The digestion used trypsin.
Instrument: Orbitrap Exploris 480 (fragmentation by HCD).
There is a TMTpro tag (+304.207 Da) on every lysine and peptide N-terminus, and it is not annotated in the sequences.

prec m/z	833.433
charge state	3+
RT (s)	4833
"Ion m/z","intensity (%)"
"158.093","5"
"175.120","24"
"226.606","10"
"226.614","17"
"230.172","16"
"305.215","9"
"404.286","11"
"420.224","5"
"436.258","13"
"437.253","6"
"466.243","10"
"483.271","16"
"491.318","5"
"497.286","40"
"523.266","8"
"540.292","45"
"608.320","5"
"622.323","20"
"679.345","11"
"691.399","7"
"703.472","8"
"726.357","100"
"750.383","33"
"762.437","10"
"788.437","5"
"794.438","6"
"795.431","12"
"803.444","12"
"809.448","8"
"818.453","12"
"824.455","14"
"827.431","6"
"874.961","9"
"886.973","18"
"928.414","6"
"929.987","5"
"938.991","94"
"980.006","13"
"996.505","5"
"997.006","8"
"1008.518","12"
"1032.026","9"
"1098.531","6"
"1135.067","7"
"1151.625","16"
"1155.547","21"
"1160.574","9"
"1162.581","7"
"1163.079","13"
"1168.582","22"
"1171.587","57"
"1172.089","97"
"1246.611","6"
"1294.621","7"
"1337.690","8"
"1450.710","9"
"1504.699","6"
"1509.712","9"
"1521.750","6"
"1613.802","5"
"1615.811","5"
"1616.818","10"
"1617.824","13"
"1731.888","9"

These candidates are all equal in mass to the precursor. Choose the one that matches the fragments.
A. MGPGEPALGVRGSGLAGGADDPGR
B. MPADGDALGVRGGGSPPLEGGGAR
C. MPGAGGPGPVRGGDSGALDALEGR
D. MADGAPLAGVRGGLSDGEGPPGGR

The peptide is MADGAPLAGVRGGLSDGEGPPGGR (D).

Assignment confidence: almost certain
Ions assigned: y1-17 (158.093); y1 (175.120); cleaved tag (305.215); b1 (436.258); y5-17 (466.243); y5 (483.271); y6-17 (523.266); y6 (540.292); b3 (622.323); b4 (679.345); y8 (726.357); b5 (750.383); precursor-18(3+) (827.431); y19(2+) (874.961); b16(2+) (886.973); y10 (928.414); y21-18(2+) (929.987); y21(2+) (938.991); b18(2+) (980.006); y22(2+) (996.505); y22(2+) isotope (997.006); b19(2+) (1008.518); y23(2+) (1032.026); y12 (1098.531); y13 (1155.547); y14-17 (1294.621); y16-17 (1450.710); y17-17 (1521.750); y19-17 (1731.888)